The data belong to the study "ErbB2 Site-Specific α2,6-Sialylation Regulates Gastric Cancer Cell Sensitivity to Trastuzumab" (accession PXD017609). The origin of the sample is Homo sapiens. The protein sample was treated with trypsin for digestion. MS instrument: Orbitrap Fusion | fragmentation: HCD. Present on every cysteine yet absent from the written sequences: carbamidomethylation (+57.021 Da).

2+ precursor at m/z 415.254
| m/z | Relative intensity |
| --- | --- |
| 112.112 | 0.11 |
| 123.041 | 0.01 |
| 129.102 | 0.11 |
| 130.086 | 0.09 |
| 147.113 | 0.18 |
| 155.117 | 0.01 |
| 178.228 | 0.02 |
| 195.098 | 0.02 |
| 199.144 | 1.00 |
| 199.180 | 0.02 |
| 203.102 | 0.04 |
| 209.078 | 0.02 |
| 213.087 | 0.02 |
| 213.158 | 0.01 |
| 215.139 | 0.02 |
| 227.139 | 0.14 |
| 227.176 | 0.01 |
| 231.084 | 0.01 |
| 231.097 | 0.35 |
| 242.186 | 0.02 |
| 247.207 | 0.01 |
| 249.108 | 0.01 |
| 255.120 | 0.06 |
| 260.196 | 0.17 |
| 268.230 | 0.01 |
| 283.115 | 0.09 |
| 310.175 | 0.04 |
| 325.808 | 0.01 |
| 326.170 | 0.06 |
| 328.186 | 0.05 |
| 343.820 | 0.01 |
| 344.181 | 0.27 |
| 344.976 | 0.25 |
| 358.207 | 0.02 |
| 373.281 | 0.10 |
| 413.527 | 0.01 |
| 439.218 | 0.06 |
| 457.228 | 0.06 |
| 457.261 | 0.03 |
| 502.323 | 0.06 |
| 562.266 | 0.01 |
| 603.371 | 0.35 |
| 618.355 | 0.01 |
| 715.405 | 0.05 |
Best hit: [+26.0157]-SLTEILK
Confidence in the match: probable, 85%
Modifications: an acetaldehyde adduct on the N-terminus
Share of listed intensity explained: 80%
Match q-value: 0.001
Order not shown by the fragments: S1-L2
Fragment annotation:
- 199.14: a_2
- 603.37: y_5
- 231.10: int TE
- 344.18: int LTE
- 147.11: y_1
- 260.20: y_2
- 227.14: b_2
- 129.10: y_1-H2O
- 373.28: y_3
- 130.09: y_1-NH3
- 457.23: b_4
- 502.32: y_4
- 439.22: b_4-H2O
- 326.17: int LTE-H2O
- 328.19: b_3
- 203.10: int TE-CO
- 310.18: b_3-H2O
- 242.19: y_2-H2O
- 213.09: int TE-H2O
- 199.18: int IL-CO
- 215.14: int LT
- 227.18: int IL